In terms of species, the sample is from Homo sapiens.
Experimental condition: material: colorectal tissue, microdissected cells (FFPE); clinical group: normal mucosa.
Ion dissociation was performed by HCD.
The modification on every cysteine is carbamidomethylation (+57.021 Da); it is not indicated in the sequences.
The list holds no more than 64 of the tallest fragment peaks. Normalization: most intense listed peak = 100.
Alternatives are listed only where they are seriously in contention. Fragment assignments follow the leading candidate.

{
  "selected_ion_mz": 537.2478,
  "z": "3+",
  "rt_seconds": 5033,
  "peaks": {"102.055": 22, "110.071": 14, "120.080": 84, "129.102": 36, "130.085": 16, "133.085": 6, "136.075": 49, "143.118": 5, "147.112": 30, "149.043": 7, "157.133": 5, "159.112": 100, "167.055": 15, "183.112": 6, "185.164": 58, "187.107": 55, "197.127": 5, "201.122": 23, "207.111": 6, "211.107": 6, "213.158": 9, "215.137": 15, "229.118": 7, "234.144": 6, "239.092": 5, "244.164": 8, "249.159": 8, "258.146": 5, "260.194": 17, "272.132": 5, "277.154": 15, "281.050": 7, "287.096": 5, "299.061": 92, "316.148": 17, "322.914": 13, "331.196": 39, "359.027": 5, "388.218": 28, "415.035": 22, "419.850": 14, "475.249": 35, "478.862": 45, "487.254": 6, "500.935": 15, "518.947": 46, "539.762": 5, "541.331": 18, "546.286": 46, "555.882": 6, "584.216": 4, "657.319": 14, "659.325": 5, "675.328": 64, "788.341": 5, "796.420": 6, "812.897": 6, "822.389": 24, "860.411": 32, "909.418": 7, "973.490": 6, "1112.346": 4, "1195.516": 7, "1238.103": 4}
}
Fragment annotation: y1 +K (147.112) | y2 +S (234.144) | y3 +P (331.196) | y4 +G (388.218) | y5 +S (475.249) | y6 +A (546.286) | y7 +E (675.328) | y8 +F (822.389) | y12 (1195.516) | b2 +SV (187.107) | b3 +E (316.148) | b8 (788.341) | y1-H2O (129.102) | y1-NH3 (130.085) | y7-H2O (657.319) | a2 (159.112) | int VE-CO (201.122) | int VE-H2O (211.107) | int VE (229.118) | int DGN (287.096) | E immonium (102.055) | F immonium (120.080)
Candidates:
1. SVEVDGNSFEASGPSK 0.99
Modified residues: none
Calculated monoisotopic mass: 1608.7267 Da
Precursor mass error: -3.2 ppm
Source protein: Interleukin enhancer-binding factor 3 (ILF3, Q12906)
Protein positions: 435-450
Measured neutral mass: 1608.722 Da